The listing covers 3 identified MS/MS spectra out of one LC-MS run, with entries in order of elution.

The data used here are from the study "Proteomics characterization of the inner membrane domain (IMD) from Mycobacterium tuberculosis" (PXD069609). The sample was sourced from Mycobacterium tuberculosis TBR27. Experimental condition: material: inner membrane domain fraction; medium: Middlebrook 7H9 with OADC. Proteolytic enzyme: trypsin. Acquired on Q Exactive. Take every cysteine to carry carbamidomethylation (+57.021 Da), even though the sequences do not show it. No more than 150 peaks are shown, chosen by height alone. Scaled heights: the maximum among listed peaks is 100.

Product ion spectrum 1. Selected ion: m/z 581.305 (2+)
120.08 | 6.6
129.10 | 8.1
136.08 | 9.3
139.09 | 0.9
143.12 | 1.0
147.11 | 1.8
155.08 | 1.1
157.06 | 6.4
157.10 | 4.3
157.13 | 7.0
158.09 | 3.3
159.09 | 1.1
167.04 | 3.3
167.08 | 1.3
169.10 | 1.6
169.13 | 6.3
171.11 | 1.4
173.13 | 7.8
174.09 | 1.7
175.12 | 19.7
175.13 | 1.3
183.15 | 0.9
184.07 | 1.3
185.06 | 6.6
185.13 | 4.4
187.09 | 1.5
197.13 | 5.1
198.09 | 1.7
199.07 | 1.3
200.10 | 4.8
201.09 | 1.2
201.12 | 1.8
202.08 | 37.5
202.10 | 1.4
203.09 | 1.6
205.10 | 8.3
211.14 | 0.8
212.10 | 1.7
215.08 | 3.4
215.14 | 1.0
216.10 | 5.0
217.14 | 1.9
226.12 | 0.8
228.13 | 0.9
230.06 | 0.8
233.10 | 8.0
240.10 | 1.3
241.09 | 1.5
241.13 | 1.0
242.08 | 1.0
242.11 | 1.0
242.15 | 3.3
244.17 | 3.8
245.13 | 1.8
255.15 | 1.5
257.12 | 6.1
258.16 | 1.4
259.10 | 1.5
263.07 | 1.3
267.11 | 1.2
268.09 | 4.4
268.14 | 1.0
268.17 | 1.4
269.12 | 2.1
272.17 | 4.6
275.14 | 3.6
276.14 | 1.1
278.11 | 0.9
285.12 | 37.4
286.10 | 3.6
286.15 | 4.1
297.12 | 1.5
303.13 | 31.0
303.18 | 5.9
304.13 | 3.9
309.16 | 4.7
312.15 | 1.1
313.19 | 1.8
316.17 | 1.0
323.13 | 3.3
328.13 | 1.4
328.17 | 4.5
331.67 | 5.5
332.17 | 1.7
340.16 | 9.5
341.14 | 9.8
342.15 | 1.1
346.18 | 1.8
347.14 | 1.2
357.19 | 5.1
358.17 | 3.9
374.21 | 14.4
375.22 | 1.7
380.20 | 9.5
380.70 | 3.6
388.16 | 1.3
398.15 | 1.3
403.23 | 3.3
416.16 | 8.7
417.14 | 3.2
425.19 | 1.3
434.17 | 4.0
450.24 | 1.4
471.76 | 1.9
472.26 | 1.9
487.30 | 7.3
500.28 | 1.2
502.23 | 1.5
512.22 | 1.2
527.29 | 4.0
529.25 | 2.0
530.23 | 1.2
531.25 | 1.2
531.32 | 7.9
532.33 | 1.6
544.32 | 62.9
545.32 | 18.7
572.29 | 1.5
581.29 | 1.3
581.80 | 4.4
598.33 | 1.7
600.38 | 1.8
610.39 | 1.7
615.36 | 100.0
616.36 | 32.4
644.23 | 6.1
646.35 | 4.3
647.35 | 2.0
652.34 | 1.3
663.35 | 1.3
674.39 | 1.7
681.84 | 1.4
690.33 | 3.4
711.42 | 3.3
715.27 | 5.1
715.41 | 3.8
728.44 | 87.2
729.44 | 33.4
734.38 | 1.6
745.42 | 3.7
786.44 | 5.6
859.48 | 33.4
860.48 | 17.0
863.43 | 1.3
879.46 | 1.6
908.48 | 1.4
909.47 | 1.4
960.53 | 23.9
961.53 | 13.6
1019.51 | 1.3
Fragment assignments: 143.12 is int(GL-28), 157.13 is int(LA-28), 158.09 is y1-17, 171.11 is int(GL), 174.09 is a2, 175.12 is y1, 184.07 is b2-18, 185.06 is b2-17, 185.13 is int(LA), 198.09 is int(NT-18), 200.10 is int(AQ), 202.08 is b2, 203.09 is b2 iso1, 205.10 is int(TM-28), 215.08 is int(TM-18), 216.10 is int(NT), 217.14 is int(ML-28), 233.10 is int(TM), 242.15 is int(LAG), 245.13 is int(ML), 275.14 is a3, 276.14 is a3 iso1, 285.12 is b3-18, 286.10 is b3-17, 286.15 is y2-17, 303.13 is b3, 303.18 is y2, 304.13 is b3 iso1, 313.19 is int(LAQ), 316.17 is int(MLA), 328.17 is int(TML-18), 346.18 is int(TML), 347.14 is int(NTM), 357.19 is y3-17, 374.21 is y3, 375.22 is y3 iso1, 416.16 is b4-18, 417.14 is b4-17, 434.17 is b4, 471.76 is y9-18^2, 472.26 is y9-18^2 iso1, 487.30 is y4, 527.29 is y5-17, 529.25 is b5-18, 530.23 is b5-17, 544.32 is y5, 545.32 is y5 iso1, 598.33 is y6-17, 615.36 is y6, 616.36 is y6 iso1, 711.42 is y7-17, 728.44 is y7, 729.44 is y7 iso1, 859.48 is y8, 860.48 is y8 iso1, 960.53 is y9, 961.53 is y9 iso1
Best hit: SNTMLAGLAQR - 99%
Monoisotopic mass: 1160.5972 Da

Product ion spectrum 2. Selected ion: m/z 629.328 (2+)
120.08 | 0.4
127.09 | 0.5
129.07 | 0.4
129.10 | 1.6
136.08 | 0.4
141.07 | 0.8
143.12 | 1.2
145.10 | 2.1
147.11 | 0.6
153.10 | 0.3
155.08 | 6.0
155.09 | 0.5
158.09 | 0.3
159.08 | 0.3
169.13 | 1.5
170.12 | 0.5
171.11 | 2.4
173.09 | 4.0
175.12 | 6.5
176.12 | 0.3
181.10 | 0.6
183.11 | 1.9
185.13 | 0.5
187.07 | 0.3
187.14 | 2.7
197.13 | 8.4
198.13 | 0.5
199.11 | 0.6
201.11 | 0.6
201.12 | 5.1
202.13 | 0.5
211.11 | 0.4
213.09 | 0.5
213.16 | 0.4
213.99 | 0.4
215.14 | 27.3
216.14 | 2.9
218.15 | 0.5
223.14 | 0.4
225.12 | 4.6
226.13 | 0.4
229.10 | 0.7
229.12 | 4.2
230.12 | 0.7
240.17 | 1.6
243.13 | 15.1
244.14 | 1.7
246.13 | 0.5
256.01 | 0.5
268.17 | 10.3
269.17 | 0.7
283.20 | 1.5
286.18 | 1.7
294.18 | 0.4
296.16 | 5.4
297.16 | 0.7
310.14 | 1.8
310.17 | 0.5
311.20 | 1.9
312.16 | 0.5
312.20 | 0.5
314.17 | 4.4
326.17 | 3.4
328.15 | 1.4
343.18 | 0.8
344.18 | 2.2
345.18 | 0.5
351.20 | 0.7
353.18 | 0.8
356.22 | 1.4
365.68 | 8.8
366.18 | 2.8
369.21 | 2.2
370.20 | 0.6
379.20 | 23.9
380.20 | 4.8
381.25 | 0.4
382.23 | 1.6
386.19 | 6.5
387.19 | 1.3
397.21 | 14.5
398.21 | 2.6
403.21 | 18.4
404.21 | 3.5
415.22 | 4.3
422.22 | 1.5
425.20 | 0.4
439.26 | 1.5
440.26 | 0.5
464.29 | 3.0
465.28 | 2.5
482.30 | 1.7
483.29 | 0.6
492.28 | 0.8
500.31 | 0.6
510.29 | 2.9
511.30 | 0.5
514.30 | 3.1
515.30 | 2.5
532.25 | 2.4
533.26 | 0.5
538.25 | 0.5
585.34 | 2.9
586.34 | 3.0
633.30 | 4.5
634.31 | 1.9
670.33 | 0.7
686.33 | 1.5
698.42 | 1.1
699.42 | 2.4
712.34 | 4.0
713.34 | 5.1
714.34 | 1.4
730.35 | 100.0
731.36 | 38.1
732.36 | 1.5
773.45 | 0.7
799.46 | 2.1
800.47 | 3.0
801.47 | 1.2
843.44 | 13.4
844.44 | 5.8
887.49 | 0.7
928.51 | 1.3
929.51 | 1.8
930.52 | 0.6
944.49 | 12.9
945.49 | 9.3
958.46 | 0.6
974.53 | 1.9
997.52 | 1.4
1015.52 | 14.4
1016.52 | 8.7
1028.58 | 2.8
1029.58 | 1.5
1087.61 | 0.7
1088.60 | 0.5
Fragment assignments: 145.10 is int(AT-28), 155.08 is int(AT-18), 158.09 is y1-17, 171.11 is int(PT-28), 173.09 is int(AT), 175.12 is y1, 176.12 is y1 iso1, 181.10 is int(PT-18), 185.13 is int(LA), 199.11 is int(PT), 201.11 is int(PM-28), 215.14 is a2, 216.14 is a2 iso1, 225.12 is b2-18, 226.13 is b2-18 iso1, 229.10 is int(PM), 243.13 is b2, 244.14 is b2 iso1, 286.18 is a3, 294.18 is int(TLP-18), 296.16 is b3-18, 297.16 is b3-18 iso1, 310.14 is int(PTE-18), 312.20 is int(TLP), 314.17 is b3, 328.15 is int(PTE), 365.68 is y6^2, 366.18 is y6^2 iso1, 386.19 is y3-17, 387.19 is y3-17 iso1, 397.21 is b4-18, 398.21 is b4-18 iso1, 403.21 is y3, 404.21 is y3 iso1, 415.22 is b4, 422.22 is y7^2, 425.20 is int(PTEP), 510.29 is b5-18, 511.30 is b5-18 iso1, 532.25 is y4, 533.26 is y4 iso1, 633.30 is y5, 634.31 is y5 iso1, 712.34 is y6-18, 730.35 is y6, 731.36 is y6 iso1, 732.36 is y6 iso2, 843.44 is y7, 844.44 is y7 iso1, 944.49 is y8, 945.49 is y8 iso1, 997.52 is y9-18, 1015.52 is y9, 1016.52 is y9 iso1
Best hit: ELATLPTEPMR - 99%
Monoisotopic mass: 1256.6435 Da
Source protein: Esterase (lipO, A0A655I1V3)
Taxon: Mycobacterium tuberculosis
Probable second peptide in the scan: EVVETLAPIER [z=2] - 229.12 is b2, 514.30 is y4, 585.34 is y5, 698.42 is y6, 799.46 is y7, 928.51 is y8

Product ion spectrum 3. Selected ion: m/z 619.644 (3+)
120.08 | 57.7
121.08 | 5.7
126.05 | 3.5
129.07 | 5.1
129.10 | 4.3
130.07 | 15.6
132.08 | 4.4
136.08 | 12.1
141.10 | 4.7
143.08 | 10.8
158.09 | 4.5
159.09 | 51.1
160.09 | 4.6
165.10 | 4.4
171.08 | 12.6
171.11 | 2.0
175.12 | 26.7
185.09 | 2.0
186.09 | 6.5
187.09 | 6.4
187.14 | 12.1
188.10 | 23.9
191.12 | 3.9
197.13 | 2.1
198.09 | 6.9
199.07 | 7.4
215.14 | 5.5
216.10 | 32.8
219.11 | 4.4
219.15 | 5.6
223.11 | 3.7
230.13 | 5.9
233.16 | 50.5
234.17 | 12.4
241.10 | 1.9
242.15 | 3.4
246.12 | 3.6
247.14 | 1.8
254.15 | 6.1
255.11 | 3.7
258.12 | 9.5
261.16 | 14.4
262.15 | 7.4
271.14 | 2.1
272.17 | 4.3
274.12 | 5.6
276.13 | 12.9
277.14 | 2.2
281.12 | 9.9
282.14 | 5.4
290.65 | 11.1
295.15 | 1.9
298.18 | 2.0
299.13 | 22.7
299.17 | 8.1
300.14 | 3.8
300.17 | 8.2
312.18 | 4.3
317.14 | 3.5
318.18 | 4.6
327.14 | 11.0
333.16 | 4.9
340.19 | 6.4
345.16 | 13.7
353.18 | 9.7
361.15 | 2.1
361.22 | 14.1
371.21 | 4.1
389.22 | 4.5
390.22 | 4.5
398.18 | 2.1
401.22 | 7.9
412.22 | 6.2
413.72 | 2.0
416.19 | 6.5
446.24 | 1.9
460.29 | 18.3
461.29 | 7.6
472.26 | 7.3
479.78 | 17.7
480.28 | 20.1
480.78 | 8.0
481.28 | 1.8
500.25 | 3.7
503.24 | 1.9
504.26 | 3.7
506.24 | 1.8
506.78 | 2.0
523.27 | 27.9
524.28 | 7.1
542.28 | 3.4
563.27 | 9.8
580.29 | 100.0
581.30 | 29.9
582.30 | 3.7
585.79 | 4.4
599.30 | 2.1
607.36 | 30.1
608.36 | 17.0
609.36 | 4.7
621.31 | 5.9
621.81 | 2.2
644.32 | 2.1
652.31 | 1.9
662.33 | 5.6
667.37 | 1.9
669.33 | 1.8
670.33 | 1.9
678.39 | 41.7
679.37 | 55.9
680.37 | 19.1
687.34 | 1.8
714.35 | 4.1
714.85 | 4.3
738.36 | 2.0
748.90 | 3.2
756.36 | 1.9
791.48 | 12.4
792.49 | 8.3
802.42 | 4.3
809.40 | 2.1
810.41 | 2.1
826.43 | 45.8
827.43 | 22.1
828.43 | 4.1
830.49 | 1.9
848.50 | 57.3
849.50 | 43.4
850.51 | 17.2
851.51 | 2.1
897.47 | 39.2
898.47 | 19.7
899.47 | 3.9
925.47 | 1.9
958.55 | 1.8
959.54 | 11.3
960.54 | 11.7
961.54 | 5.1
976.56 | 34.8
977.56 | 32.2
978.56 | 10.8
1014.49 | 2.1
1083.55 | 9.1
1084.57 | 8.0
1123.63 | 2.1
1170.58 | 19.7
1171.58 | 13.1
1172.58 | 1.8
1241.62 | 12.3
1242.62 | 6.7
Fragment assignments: 120.08 is imm F, 121.08 is imm F iso1, 158.09 is y1-17, 159.09 is imm W, 160.09 is imm W iso1, 175.12 is y1, 187.14 is int(TL-28), 188.10 is a2, 191.12 is int(AF-28), 197.13 is int(TL-18), 198.09 is b2-18, 199.07 is b2-17, 215.14 is int(TL), 216.10 is b2, 219.11 is int(AF), 219.15 is int(FV-28), 230.13 is int(WA-28), 246.12 is int(SW-28), 247.14 is int(FV), 254.15 is int(VGP), 258.12 is int(WA), 272.17 is int(LW-28), 274.12 is int(SW), 290.65 is y5^2, 295.15 is y2-17, 299.13 is b3-18, 300.14 is b3-18 iso1, 300.17 is int(LW), 312.18 is y2, 317.14 is b3, 318.18 is int(AFV), 327.14 is int(WAS-18), 340.19 is y6^2, 345.16 is int(WAS), 371.21 is int(LWA), 401.22 is int(TLW), 412.22 is b4-18, 413.72 is y7^2, 416.19 is int(ASWA), 472.26 is int(TLWA), 504.26 is int(WAFV), 506.24 is y4-17, 523.27 is y4, 524.28 is y4 iso1, 542.28 is y9^2, 563.27 is y5-17, 580.29 is y5, 581.30 is y5 iso1, 582.30 is y5 iso2, 585.79 is y10^2, 621.31 is y11^2, 621.81 is y11^2 iso1, 662.33 is y6-17, 669.33 is b6-18, 679.37 is y6, 680.37 is y6 iso1, 687.34 is b6, 714.35 is y12^2, 714.85 is y12^2 iso1, 756.36 is b7-18, 809.40 is y7-17, 810.41 is y7-17 iso1, 826.43 is y7, 827.43 is y7 iso1, 828.43 is y7 iso2, 897.47 is y8, 898.47 is y8 iso1, 899.47 is y8 iso2, 1083.55 is y9, 1084.57 is y9 iso1, 1170.58 is y10, 1171.58 is y10 iso1, 1172.58 is y10 iso2, 1241.62 is y11, 1242.62 is y11 iso1
Best hit: NTTLWASWAFVGPNHR - 99%
Monoisotopic mass: 1855.9118 Da
Source protein: Uncharacterized protein Rv0906 (Rv0906, P9WKP3)
Taxon: Mycobacterium tuberculosis
Probable second peptide in the scan: LFQGLAFVVSR [z=2] - 261.16 is b2, 262.15 is y2, 361.22 is y3, 389.22 is b3, 446.24 is b4, 460.29 is y4, 607.36 is y5, 678.39 is y6, 791.48 is y7, 848.50 is y8, 976.56 is y9, 1123.63 is y10